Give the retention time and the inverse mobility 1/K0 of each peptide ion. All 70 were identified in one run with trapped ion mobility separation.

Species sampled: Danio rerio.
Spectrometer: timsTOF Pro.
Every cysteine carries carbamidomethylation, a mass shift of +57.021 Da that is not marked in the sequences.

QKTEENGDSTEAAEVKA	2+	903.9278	20.6	1.058
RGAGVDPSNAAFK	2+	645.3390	24.8	0.903
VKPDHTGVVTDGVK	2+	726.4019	21.6	0.965
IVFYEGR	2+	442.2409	31.8	0.775
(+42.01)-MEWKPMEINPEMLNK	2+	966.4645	67.4	1.121
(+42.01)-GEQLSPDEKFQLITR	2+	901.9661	59.0	1.102
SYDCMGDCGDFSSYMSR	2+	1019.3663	53.0	1.091
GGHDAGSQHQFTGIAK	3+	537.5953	22.4	0.788
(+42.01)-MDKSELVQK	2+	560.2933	27.0	0.876
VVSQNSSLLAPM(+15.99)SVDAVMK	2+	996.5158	58.6	1.145
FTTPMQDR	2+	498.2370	26.9	0.804
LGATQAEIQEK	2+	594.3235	24.0	0.866
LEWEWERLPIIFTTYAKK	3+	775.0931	69.0	0.972
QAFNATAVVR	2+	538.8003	31.4	0.814
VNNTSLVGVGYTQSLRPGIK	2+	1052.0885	67.6	1.340
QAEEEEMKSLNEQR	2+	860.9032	24.1	1.061
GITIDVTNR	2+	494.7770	31.8	0.806
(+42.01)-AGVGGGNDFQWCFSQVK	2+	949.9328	54.1	1.120
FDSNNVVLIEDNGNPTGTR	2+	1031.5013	53.7	1.134
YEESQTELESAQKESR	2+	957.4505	23.3	1.084
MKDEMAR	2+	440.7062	16.3	0.752
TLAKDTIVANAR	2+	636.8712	25.5	0.930
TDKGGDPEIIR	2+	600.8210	23.5	0.864
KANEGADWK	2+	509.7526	17.6	0.802
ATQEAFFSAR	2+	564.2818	32.1	0.854
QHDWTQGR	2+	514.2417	18.7	0.797
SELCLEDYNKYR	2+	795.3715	63.2	1.042
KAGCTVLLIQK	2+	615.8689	30.5	0.896
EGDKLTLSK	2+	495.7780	22.4	0.804
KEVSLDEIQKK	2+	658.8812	24.2	0.932
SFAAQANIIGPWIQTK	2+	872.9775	67.4	1.070
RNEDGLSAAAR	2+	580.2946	19.4	0.850
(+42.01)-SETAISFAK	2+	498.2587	39.1	0.817
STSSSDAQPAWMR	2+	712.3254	30.2	0.910
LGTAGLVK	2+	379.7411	27.1	0.715
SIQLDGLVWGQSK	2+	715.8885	66.8	0.994
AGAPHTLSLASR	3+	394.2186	26.7	0.685
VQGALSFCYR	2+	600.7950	57.0	0.869
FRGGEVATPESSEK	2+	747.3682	22.4	0.945
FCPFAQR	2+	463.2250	30.8	0.770
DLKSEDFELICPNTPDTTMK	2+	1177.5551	64.4	1.213
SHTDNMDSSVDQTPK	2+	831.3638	20.8	1.021
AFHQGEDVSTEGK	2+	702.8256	20.0	0.938
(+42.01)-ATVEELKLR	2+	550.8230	57.3	0.889
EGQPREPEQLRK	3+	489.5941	19.6	0.701
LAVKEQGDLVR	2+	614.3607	26.6	0.902
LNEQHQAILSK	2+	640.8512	23.1	0.927
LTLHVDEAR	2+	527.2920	27.6	0.870
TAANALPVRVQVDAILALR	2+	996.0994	68.3	1.202
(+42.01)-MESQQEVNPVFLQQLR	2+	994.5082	56.8	1.157
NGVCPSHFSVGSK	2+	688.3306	26.3	0.935
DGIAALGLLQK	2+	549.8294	66.5	0.865
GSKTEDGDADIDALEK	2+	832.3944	27.5	1.022
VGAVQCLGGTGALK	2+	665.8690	52.4	0.926
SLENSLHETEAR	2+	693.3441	24.7	0.999
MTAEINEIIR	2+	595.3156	59.4	0.857
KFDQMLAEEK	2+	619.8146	28.2	0.909
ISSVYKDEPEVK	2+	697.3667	25.5	0.978
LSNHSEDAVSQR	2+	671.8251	18.0	0.912
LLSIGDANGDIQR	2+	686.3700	56.0	0.946
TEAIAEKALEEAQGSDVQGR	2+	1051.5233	61.3	1.213
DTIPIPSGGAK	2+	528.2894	47.0	0.796
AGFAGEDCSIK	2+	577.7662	26.5	0.854
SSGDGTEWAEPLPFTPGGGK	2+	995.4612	61.5	1.109
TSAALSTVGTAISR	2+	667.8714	53.7	0.933
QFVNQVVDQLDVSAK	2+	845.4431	61.4	1.062
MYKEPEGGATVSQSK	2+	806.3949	21.5	1.001
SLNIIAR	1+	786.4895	31.1	1.156
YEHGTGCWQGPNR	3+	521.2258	22.9	0.737
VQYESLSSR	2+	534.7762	24.5	0.841